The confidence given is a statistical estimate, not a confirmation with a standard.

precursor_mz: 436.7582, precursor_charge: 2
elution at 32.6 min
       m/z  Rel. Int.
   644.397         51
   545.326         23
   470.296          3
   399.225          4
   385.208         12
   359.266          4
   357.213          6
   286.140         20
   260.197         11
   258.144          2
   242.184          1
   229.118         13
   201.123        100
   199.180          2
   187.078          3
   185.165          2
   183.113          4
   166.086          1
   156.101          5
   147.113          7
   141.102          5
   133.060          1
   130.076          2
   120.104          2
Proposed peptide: DIVGEVIK (99%)
Backbone bonds with an ion: 6 of 7
Precursor neutral mass: 871.502 Da
What each peak is: y1 = 147.113, y2 = 260.197, y3 = 359.266, y5 = 545.326, y6 = 644.397, b2 = 229.118, b4 = 385.208, y2-H2O = 242.184, y4-H2O = 470.296, a2 = 201.123, a4 = 357.213, VGE internal = 286.140, IVGE internal = 399.225

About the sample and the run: Peptides were produced with trypsin as the protease.